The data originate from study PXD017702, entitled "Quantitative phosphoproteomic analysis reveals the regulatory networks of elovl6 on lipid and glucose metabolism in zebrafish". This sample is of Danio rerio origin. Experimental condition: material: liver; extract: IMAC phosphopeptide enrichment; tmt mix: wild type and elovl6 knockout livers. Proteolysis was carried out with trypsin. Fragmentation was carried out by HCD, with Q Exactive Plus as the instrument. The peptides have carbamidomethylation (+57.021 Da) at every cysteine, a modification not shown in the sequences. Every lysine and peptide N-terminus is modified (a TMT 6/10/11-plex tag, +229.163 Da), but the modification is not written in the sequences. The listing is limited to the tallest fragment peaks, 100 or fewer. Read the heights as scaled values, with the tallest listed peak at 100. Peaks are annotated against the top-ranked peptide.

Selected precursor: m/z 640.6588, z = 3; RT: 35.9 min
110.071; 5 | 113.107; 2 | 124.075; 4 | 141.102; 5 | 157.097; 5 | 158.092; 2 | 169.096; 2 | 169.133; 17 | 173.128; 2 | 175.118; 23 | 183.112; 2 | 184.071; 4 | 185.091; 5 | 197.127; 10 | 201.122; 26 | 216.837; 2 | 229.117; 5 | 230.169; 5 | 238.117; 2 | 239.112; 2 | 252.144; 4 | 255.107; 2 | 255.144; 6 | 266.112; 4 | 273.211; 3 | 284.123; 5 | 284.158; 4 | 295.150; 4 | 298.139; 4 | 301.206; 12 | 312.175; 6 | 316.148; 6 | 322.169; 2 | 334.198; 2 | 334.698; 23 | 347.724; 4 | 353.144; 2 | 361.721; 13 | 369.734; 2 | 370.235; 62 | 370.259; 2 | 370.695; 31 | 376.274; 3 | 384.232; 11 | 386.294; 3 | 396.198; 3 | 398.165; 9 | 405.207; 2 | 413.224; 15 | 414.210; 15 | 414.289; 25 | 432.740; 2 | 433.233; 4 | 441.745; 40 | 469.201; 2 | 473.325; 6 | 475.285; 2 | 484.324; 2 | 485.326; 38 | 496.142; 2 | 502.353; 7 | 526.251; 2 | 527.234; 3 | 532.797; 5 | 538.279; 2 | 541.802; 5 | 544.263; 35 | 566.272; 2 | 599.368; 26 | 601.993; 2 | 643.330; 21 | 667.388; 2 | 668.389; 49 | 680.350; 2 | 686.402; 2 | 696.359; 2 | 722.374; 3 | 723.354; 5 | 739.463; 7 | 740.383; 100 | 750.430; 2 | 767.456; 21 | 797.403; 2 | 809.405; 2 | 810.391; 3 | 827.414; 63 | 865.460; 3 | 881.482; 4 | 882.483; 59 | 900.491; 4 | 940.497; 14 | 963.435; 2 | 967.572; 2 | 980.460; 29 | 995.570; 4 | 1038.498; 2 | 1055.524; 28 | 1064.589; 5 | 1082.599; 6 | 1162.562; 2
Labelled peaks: y(1) +R (175.118); y(2) +H (312.175); y(3) +T (413.224); y(4) +M (544.263); y(5) +V (643.330); y(5)^2 (322.169); y(6) +P (740.383); y(6)^2 (370.695); y(7) +S (827.414); y(7)^2 (414.210); y(8) +I (940.497); y(9) +D (1055.524); b(1) +A (301.206); b(2) +I (414.289); b(3) +A (485.326); b(4) +N (599.368); b(7) +S(ph)VD (980.460); y(1)-NH3 (158.092); y(2)-NH3 (295.150); y(3)-NH3 (396.198); y(4)-H2O (526.251); y(4)-NH3 (527.234); y(6)-H2O (722.374); y(6)-NH3 (723.354); y(7)-H2O (809.405); y(7)-H2O^2 (405.207); y(9)-NH3 (1038.498); b(5)-H3PO4 (668.389); b(6)-H3PO4 (767.456); b(7)-H3PO4 (882.483); b(7)-NH3 (963.435); b(8)-H3PO4 (995.570); b(9)-H3PO4 (1082.599); b(9)-H2O (1162.562); a(1) (273.211); a(2) (386.294); int. SP-CO (157.097); int. PV-CO (169.133); int. IS-CO (173.128); int. IS-H2O (183.112); int. SP (185.091); int. PV (197.127); int. IS (201.122); int. DI (229.117); int. TH (239.112); int. SPV (284.158); int. DIS-H2O (298.139); int. DIS (316.148); int. NS(ph)VD (496.142); int. PVMTH (566.272); immonium H (110.071); tag ion (230.169)
Peptide: AIANS(ph)VDISPVMTHR
Confidence: confident
Modified residues: phosphorylation on S5
Calculated monoisotopic mass: 1918.9539 Da
Explained intensity: 72%
Cleavages seen: 13 of 14
Precursor neutral mass: 1918.955 Da